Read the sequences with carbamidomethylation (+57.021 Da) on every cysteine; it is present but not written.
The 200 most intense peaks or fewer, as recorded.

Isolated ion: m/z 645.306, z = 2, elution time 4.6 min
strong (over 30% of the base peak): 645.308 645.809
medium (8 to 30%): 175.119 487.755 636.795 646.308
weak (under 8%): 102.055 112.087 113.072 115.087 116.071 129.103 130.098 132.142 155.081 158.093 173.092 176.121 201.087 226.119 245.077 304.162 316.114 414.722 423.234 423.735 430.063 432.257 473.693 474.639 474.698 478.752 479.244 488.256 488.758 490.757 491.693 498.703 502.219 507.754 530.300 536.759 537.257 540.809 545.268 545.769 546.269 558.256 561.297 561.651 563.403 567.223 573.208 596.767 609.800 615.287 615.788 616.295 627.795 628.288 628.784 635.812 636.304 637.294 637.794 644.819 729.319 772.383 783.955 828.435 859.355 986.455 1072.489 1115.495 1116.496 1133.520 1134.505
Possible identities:
* AEDEQREKER - 0.99
PTMs: none; Formula: C50H84N18O22; Calculated mass: 1288.6008 Da; Intensity explained: 90%; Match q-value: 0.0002; From protein: Gag protein (Q6YIY0)
Peak annotations: 102.055: immonium E, 112.087: immonium R-NH3, 158.093: y1-NH3, 173.092: a2, 175.119: y1, 176.121: y1 isotope, 201.087: b2, 245.077: internal ED, 304.162: y2, 316.114: b3, 414.722: y6-NH3++, 423.234: y6++, 423.735: y6++ isotope, 432.257: y3, 478.752: y7-H2O++, 479.244: y7-NH3++, 487.755: y7++, 488.256: y7++ isotope, 488.758: y7++ 2nd isotope, 536.759: y8-NH3++, 537.257: y8-NH3++ isotope, 545.268: y8++, 545.769: y8++ isotope, 546.269: y8++ 2nd isotope, 558.256: b9++, 561.297: y4, 573.208: b5, 636.304: prec-H2O++, 636.795: prec-NH3++, 637.294: prec-NH3++ isotope, 637.794: prec-NH3++ 2nd isotope, 645.308: prec++, 645.809: prec++ isotope, 646.308: prec++ 2nd isotope, 729.319: b6, 828.435: y6-NH3, 986.455: b8, 1115.495: b9, 1116.496: b9 isotope

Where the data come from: The biological source of the sample is Mus musculus. Recorded for this sample: strain: GAN-KP gastric cancer cells; material: extracellular vesicles from conditioned medium. Proteins were proteolysed with trypsin. Which instrument? Q Exactive.